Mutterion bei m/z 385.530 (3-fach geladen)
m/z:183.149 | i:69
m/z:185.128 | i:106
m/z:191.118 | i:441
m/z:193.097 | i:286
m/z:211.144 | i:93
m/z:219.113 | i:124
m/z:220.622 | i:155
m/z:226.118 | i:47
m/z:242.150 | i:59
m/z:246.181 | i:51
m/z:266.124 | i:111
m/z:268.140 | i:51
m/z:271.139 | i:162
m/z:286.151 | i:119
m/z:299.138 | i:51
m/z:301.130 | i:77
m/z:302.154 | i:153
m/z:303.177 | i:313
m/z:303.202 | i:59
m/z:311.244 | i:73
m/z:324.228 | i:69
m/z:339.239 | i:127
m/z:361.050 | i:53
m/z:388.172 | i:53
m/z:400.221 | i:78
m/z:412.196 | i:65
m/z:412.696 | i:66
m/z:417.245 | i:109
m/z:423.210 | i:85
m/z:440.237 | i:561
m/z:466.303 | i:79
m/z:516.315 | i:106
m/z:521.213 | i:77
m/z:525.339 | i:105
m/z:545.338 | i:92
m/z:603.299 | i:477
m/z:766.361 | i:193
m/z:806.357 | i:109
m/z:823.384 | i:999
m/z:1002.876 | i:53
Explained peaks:
y2 +QR: 303.177
y3 +H: 440.237
y3++: 220.622
y4 +Y: 603.299
y4++: 302.154
y5 +Y: 766.361
y6 +G: 823.384
y6++: 412.196
b2 +FA: 219.113
y2-NH3: 286.151
y3-NH3: 423.210
y6-NH3: 806.357
a2: 191.118
internal AI: 185.128
internal AIG: 242.150
internal HQ: 266.124
internal YH: 301.130
internal GYYH: 521.213
y6++ isotope: 412.696
Top candidate: FAIGYYHQR
Match confidence: 0.99
Mods: none | Formula: C55H75N15O13 | Calculated monoisotopic mass: 1153.5669 Da | Explained intensity: 70% | Source protein: CRISPR-associated protein, CT1133 family (CT1133, Q8KDC1) | Protein's organism: Chlorobaculum tepidum | Measured neutral mass: 1153.568 Da | Order not fixed by the main ion series: F1-A2, Q8-R9

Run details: Sample source (organism): Chlorobaculum tepidum TLS. Recorded for this sample: material: whole cell lysate; time: 40 hours post incubation. Digestion enzyme: trypsin. For these spectra the fragmentation method was HCD.